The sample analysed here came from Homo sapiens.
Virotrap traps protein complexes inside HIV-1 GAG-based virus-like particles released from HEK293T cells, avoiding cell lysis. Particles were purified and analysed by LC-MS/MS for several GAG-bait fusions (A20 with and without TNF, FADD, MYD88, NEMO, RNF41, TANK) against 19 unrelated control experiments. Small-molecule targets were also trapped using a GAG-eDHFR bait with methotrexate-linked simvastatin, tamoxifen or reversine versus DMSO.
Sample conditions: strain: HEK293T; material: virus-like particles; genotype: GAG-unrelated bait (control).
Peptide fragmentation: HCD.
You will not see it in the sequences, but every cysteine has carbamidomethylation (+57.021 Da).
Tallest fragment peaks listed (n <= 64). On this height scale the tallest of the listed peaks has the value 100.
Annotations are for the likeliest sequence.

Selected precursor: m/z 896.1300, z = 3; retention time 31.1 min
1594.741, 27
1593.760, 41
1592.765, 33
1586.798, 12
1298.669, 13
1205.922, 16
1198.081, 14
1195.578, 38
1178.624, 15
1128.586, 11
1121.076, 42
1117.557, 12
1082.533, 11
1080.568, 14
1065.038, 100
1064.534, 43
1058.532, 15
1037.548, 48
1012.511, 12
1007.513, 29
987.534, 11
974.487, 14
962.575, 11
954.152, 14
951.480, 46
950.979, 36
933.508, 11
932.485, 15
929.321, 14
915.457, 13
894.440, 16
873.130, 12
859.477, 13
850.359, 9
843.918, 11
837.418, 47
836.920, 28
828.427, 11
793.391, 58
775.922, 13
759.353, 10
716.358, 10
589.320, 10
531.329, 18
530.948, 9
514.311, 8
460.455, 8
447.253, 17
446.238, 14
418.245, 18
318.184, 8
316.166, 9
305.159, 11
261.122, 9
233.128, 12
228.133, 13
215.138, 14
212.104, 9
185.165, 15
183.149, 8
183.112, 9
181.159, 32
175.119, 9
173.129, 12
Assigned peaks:
y1	175.119
y5	531.329
y9	933.508
y10	1080.568
y11	1195.578
y13^2	716.358
y15^2	793.391
y16^2	836.920
y17^2	894.440
y18^2	950.979
y19^2	1007.513
y20^2	1064.534
y21^2	1121.076
b5	446.238
a5	418.245
y16^2 iso1	837.418
y18^2 iso1	951.480
y20^2 iso1	1065.038
Peptide: GAGFLINLIDSPGHVDFSSEVTAALR (99%)
Mods: none
Elemental formula: C120H188N32O38
Calculated mass: 2685.3762 Da
Protein match: Elongation factor 2 (EEF2, P13639)
Protein positions: 95-120
Residues whose order the peaks leave open: G1-L5, P12-G13, H14-V15, S18-V21, T22-L25